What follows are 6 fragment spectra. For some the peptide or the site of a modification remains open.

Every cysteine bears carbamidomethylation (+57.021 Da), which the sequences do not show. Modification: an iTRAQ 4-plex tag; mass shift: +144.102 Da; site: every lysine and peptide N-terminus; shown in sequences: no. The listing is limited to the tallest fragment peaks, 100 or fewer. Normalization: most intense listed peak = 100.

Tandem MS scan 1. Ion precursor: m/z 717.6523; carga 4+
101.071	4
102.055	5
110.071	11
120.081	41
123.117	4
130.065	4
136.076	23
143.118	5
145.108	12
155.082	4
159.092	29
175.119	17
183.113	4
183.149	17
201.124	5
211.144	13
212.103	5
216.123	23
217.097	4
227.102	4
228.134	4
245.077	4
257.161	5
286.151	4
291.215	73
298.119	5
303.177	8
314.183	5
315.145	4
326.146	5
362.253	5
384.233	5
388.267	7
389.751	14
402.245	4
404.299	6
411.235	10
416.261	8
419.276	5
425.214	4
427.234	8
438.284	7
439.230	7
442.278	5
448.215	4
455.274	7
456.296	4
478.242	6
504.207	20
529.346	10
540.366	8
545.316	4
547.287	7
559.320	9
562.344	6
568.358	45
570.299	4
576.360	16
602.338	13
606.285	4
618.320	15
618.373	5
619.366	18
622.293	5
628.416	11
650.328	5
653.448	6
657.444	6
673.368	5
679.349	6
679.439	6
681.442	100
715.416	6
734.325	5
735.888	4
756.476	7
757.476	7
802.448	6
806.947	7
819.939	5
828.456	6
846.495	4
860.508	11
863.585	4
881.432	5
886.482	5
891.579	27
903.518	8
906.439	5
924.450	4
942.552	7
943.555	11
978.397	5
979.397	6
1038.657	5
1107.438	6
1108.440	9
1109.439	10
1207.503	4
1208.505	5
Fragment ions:
y1: 291.215
y4: 562.344
y5: 619.366
y8: 846.495
y9: 903.518
y19(2+): 828.456
b4: 455.274
b5: 568.358
b6: 681.442
b8: 891.579
b9: 1038.657
y4-NH3: 545.316
y5-NH3: 602.338
y9-NH3: 886.482
y19-NH3(2+): 819.939
a5: 540.366
a6: 653.448
a8: 863.585
PGG internal: 212.103
GGL internal: 228.134
PGGGG internal: 326.146
PGGGGL internal: 439.230
immonium F: 120.081
tag ion: 145.108
Peptide: PVGGLLPLFSSPGGGGLGSGLGGGLGGGR[Deamidated]K (prob. 0.30); alternatively another sequence or form (prob. 0.70)

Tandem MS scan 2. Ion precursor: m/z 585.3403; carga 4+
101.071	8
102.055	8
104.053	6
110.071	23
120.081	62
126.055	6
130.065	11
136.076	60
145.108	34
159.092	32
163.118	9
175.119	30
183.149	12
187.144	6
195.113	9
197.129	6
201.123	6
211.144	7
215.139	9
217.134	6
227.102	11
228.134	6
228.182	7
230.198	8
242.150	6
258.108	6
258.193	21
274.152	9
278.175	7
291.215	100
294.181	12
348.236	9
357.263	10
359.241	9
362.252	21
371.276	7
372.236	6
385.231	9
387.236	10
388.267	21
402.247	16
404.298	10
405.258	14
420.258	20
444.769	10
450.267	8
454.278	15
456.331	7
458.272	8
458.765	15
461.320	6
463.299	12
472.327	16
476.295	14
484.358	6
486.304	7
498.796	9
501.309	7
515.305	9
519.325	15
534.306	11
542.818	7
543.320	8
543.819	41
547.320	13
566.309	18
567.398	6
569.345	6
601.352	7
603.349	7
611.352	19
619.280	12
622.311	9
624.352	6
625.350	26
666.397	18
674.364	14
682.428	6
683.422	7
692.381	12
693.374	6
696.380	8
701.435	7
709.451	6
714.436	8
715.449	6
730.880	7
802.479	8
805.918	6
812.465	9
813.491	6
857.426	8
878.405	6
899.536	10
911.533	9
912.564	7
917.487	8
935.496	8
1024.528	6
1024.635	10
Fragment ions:
y1: 291.215
y2: 362.252
y3: 463.299
y6: 802.479
y7: 899.536
y7(2+): 450.267
y8(2+): 498.796
y9(2+): 547.320
b1: 274.152
b2: 387.236
b3: 534.306
b8: 935.496
b5-H2O: 674.364
b8-H2O: 917.487
a2: 359.241
immonium E: 102.055
immonium F: 120.081
tag ion: 145.108
Peptide: ELFGTVSGIPPPPPPELTAK as its M+3 isotope (prob. 0.90)

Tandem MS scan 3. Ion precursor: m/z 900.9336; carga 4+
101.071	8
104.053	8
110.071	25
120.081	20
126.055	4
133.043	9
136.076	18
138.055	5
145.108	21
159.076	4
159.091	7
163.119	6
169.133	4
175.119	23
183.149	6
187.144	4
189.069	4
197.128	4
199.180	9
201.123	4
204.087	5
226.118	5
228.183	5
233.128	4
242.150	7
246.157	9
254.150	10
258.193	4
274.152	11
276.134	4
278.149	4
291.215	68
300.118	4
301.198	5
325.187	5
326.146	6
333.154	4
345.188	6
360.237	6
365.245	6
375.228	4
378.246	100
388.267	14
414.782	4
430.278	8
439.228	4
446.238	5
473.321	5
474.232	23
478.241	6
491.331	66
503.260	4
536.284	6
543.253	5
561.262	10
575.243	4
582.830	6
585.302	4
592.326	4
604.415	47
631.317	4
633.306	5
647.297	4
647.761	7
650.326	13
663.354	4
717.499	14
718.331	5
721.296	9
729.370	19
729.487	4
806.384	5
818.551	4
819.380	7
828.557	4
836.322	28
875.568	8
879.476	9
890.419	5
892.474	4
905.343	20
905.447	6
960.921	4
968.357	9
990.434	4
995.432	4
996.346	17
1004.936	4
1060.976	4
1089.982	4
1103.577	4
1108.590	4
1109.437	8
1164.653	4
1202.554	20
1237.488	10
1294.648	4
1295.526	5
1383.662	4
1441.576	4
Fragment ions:
y1: 291.215
y2: 378.246
y3: 491.331
y4: 604.415
y5: 717.499
y6: 818.551
y7: 875.568
b1: 274.152
b2: 345.188
b3: 474.232
b4: 561.262
b5: 721.296
b6: 836.322
b7: 996.346
b8: 1109.437
b9: 1237.488
b11: 1441.576
b16(2+): 1004.936
b18(2+): 1089.982
y2-H2O: 360.237
y3-H2O: 473.321
b4-H2O: 543.253
a1: 246.157
a3: 446.238
a7: 968.357
GT internal: 159.076
GM internal: 189.069
SL internal: 201.123
LQ internal: 242.150
THS internal: 326.146
QGF internal: 333.154
LTHS internal: 439.228
immonium Q: 101.071
immonium M: 104.053
immonium H: 110.071
immonium F: 120.081
immonium C(cam): 133.043
tag ion: 145.108
Peptide: EAESCDCLQGFQ[Deamidated]LTHSLGGGTGSGMGTLLISK (prob. 0.50); alternatively EAESCDCLQGFQLTHSLGGGTGSGMGTLLISK as its M+1 isotope (prob. 0.30); alternatively another sequence or form (prob. 0.20)
A deamidated peptide is hard to tell from a heavier isotope of the unmodified one.

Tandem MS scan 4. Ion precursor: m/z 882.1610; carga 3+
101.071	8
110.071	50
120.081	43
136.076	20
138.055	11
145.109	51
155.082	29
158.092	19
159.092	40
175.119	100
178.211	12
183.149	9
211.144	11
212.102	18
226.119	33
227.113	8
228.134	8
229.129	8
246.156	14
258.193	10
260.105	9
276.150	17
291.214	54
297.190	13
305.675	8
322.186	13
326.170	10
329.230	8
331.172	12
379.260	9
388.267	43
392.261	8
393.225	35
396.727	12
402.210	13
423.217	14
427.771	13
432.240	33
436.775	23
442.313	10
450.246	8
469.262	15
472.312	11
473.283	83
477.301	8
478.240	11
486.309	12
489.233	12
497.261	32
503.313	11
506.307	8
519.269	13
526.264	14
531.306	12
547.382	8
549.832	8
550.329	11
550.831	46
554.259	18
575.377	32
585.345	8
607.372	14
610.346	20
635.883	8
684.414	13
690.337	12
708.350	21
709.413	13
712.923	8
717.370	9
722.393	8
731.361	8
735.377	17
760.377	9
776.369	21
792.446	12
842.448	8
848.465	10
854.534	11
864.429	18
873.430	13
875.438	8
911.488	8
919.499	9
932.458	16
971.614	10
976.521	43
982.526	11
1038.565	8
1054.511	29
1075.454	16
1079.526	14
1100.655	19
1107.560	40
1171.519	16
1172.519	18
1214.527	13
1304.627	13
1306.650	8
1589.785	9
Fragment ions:
y1: 175.119
y4: 473.283
y6: 735.377
y7: 848.465
y8: 919.499
y9: 976.521
y10: 1107.560
b1: 246.156
b3: 575.377
b6(2+): 436.775
b7: 971.614
b7(2+): 486.309
b8: 1100.655
b8(2+): 550.831
b9(2+): 607.372
b10(2+): 635.883
b11(2+): 684.414
b12(2+): 712.923
y1-NH3: 158.092
y6-H2O: 717.370
b6-H2O: 854.534
b6-H2O(2+): 427.771
b7-H2O(2+): 477.301
a3: 547.382
GPG internal: 212.102
MGA internal: 260.105
immonium Q: 101.071
immonium F: 120.081
tag ion: 145.109
Peptide: TGKPLSVELGPGIMGAIFDGIQR (prob. 0.99)

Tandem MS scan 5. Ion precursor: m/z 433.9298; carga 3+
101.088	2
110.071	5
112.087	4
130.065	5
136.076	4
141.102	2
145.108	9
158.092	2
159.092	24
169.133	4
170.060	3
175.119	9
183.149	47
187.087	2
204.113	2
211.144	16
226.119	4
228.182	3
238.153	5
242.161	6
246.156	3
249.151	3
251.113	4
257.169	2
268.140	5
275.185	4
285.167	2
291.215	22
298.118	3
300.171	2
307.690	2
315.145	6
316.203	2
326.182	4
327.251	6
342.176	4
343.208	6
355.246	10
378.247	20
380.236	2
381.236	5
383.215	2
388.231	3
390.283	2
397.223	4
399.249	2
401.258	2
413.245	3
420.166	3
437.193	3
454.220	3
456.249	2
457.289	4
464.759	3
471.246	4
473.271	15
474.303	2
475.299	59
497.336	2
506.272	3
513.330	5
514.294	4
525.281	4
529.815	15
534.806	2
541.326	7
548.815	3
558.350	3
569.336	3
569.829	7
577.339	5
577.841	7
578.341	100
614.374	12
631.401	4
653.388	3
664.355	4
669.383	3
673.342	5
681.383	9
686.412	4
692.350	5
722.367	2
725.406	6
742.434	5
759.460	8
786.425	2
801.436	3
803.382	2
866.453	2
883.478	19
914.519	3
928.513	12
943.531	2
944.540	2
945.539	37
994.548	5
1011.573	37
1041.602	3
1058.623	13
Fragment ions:
y1: 291.215
y2: 378.247
y3: 475.299
y3(2+): 238.153
y4: 631.401
y4(2+): 316.203
y5: 759.460
y5(2+): 380.236
y6: 945.539
y6(2+): 473.271
y7: 1058.623
y7(2+): 529.815
b1: 242.161
b2: 355.246
b3: 541.326
b4: 669.383
b5(2+): 413.245
y3-H2O: 457.289
y4-NH3: 614.374
y4-NH3(2+): 307.690
y5-NH3: 742.434
y6-NH3: 928.513
y6-NH3(2+): 464.759
y7-NH3: 1041.602
a2: 327.251
a3: 513.330
WQR internal: 471.246
immonium R-NH3: 112.087
immonium W: 159.092
tag ion: 145.108
Peptide: PIWQRPSK (prob. 0.99)

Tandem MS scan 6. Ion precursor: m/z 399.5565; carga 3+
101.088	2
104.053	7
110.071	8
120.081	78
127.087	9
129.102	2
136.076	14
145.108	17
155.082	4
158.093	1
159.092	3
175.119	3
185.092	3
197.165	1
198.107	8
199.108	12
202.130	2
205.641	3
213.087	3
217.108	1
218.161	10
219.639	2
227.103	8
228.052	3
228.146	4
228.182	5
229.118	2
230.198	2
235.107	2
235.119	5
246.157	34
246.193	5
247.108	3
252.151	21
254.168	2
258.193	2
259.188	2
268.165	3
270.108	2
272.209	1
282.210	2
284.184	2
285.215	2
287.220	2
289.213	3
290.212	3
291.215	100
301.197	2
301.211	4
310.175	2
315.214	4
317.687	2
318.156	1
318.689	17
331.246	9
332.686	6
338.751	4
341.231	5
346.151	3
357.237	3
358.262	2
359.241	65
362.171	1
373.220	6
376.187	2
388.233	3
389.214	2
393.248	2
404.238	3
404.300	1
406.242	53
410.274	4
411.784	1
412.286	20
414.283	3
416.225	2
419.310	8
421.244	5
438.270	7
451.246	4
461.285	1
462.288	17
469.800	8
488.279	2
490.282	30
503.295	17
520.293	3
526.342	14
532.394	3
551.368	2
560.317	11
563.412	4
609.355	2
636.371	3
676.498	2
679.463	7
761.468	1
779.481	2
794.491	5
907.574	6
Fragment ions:
y1: 291.215
y2: 406.242
y3: 503.295
y3(2+): 252.151
y4: 560.317
b1: 246.157
b2: 359.241
b3: 490.282
y2-H2O: 388.233
y2-NH3: 389.214
b2-H2O: 341.231
a1: 218.161
a2: 331.246
a3: 462.288
GP-CO internal: 127.087
GP internal: 155.082
PD-CO internal: 185.092
PD internal: 213.087
GPD internal: 270.108
immonium M: 104.053
immonium F: 120.081
tag ion: 145.108
Peptide: TIMFGPDK (prob. 0.99)

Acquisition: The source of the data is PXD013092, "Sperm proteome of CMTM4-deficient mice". The biological source of the sample is Mus musculus. The sample: material: sperm; itraq mix: Cmtm4 knockout and wild type. Cleaved with trypsin. For these measurements the instrument was Q Exactive.